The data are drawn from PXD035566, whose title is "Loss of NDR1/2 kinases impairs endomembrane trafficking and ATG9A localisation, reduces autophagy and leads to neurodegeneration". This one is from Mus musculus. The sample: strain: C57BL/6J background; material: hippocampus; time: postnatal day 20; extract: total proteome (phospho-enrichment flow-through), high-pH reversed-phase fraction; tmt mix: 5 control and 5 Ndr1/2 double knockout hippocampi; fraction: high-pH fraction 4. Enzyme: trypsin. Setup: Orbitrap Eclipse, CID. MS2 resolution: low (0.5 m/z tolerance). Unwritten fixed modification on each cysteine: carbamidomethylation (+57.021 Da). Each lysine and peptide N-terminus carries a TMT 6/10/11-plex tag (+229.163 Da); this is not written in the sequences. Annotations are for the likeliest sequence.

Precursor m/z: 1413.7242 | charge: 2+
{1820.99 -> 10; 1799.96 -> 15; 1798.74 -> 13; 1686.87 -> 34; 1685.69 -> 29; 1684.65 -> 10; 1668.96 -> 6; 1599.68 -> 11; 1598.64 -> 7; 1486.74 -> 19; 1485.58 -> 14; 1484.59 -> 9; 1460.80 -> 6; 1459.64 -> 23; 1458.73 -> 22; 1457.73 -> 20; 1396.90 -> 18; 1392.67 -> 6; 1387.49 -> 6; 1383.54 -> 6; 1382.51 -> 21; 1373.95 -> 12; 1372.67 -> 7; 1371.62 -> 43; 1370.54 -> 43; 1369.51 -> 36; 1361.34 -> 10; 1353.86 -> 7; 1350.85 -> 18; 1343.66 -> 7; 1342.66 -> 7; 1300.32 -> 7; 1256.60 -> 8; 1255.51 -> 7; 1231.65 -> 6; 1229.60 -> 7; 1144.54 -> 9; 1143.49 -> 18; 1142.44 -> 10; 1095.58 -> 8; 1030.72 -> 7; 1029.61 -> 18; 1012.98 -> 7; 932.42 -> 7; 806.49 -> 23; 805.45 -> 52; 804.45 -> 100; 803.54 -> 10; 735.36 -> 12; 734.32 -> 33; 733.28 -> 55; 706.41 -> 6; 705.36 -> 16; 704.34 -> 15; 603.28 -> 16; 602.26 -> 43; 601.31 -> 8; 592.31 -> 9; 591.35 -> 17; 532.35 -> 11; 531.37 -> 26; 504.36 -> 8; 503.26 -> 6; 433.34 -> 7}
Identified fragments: 433.34 -> y2 | 504.36 -> y3 | 591.35 -> y4 | 704.34 -> y5 | 803.54 -> y6 | 932.42 -> y7 | 1095.58 -> y8 | 1255.51 -> y9 | 1369.51 -> y10 | 1484.59 -> y11 | 1684.65 -> y13 | 531.37 -> b3 | 602.26 -> b4 | 733.28 -> b5 | 804.45 -> b6 | 1029.61 -> b8 | 1142.44 -> b9 | 1229.60 -> b10 | 1342.66 -> b11 | 1457.73 -> b12 | 503.26 -> a3 | 705.36 -> a5 | 532.35 -> b3 isotope | 592.31 -> y4 isotope | 603.28 -> b4 isotope | 734.32 -> b5 isotope | 805.45 -> b6 isotope | 1030.72 -> b8 isotope | 1343.66 -> b11 isotope | 1458.73 -> b12 isotope
Ranking:
* ATEAMAPQLSLDNCYEVLSAGK, confident, 99%
Mods: only the fixed ones
Elemental formula: C116[13C]8H202N28[15N]2O40S2
Matched intensity: 55%
Backbone bonds with an ion: 17 of 21
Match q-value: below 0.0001
Residues whose order the peaks leave open: A1-E3, P7-Q8, G21-K22